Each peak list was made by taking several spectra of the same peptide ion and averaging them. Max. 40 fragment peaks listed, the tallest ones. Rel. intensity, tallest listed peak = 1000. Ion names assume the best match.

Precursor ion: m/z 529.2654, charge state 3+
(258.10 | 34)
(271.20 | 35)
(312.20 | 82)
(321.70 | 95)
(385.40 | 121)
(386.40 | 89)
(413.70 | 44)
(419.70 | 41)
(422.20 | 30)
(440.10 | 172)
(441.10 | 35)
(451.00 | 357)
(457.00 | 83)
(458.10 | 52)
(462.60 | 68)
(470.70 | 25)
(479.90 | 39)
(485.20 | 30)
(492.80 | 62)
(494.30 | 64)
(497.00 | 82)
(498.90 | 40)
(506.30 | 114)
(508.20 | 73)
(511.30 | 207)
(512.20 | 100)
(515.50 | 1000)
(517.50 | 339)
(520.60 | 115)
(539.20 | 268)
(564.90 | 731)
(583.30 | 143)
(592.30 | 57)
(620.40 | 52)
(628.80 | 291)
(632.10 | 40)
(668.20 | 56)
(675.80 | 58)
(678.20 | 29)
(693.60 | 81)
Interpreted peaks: 515.50 y8²⁺, 564.90 y9²⁺, 451.00 y7²⁺, 628.80 y10²⁺, 539.20 b5-H2O, 440.10 b4-H2O, 385.40 y3, 506.30 y8-H2O²⁺, 321.70 y5²⁺, 312.20 b3-H2O, 693.60 y11²⁺
Plausible peptides:
1. EAEQVEEETRPIR [0.99]
Modifications: none; Elemental formula: C65H108N20O26; Theoretical neutral mass: 1584.7744 Da; Bonds covered: 7 of 12; Species: Schizosaccharomyces pombe

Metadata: Organism of origin: Schizosaccharomyces pombe. The peptide ions were fragmented by CID. Fragment masses are of low resolution, good to about 0.5 m/z.